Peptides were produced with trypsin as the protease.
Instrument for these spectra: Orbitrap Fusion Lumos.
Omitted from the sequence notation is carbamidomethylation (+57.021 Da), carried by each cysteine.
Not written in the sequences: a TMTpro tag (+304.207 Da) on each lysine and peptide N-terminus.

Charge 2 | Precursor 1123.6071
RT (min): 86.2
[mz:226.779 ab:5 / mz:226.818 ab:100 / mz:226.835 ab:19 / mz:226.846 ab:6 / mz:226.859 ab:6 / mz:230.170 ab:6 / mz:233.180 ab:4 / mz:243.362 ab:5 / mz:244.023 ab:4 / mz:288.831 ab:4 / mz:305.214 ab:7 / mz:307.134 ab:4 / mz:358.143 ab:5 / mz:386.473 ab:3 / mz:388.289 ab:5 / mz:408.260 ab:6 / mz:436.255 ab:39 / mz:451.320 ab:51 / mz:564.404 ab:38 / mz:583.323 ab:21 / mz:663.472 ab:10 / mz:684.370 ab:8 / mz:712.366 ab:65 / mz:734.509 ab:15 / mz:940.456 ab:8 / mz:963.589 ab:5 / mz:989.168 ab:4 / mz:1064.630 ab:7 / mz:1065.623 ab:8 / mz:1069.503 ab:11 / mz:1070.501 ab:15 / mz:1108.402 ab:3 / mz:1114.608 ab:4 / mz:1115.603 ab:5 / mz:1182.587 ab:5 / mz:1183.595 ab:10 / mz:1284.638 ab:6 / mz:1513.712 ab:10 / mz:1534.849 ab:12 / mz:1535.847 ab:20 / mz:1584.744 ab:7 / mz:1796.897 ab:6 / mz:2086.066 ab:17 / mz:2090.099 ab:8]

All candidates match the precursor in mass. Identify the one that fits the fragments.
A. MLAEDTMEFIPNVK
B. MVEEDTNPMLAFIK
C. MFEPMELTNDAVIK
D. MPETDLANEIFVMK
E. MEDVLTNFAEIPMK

C fits best.

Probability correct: 0.99
Assignments: {"451.32": "y1", "564.40": "y2", "663.47": "y3", "734.51": "y4", "1064.63": "y7", "1534.85": "y11", "436.26": "b1", "583.32": "b2", "712.37": "b3", "940.46": "b5", "1069.50": "b6", "1182.59": "b7", "408.26": "a1", "684.37": "a3", "1114.61": "p-H2O 2+", "358.14": "internal-EPM", "305.21": "cleaved tag", "1070.50": "b6 isotope", "1535.85": "y11 isotope"}